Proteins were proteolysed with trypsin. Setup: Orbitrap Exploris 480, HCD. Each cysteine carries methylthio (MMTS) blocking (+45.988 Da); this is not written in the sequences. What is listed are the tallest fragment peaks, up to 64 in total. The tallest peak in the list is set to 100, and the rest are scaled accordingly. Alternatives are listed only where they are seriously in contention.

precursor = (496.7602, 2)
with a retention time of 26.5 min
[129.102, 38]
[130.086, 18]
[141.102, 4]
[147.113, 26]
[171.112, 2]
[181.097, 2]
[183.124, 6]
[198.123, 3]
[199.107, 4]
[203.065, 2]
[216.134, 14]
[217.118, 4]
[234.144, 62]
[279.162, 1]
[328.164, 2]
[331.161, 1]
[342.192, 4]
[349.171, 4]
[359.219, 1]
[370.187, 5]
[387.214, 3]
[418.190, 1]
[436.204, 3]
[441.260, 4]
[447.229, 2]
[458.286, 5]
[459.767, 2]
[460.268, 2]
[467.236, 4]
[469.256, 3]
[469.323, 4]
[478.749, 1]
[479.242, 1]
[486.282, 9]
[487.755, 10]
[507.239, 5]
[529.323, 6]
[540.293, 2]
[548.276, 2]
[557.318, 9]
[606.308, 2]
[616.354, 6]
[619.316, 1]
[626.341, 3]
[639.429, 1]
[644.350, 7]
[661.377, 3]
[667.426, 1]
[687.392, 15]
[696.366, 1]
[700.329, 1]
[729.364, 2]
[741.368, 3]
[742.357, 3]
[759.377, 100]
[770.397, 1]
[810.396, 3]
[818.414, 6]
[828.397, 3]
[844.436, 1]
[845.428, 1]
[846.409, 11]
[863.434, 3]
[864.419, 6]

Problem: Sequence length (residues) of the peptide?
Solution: The peptide has 9 residues.

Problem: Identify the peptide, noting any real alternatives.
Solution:
#1 [Delta:H(2)C(2)]-RGFVASDSK - highly likely

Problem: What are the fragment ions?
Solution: y1-H2O at 129.102 | y1-NH3 at 130.086 | y1 at 147.113 | VA internal at 171.112 | b1 at 183.124 | SD internal at 203.065 | y2-H2O at 216.134 | y2-NH3 at 217.118 | y2 at 234.144 | b5++ at 279.162 | y3-H2O at 331.161 | y3 at 349.171 | a3 at 359.219 | b3-NH3 at 370.187 | b3 at 387.214 | y4-H2O at 418.190 | y4 at 436.204 | a4 at 458.286 | b4-NH3 at 469.256 | b4 at 486.282 | precursor-H2O++ at 487.755 | y5 at 507.239 | a5 at 529.323 | b5-NH3 at 540.293 | b5 at 557.318 | y6 at 606.308 | a6 at 616.354 | b6-H2O at 626.341 | b6 at 644.350 | b7-H2O at 741.368 | b7-NH3 at 742.357 | b7 at 759.377 | y8 at 810.396 | a8 at 818.414 | b8-H2O at 828.397 | b8 at 846.409

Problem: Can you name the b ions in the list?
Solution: b1, b3, b4, b5, b6, b7 and b8.

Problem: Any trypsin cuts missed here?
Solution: After R1; 1 in total.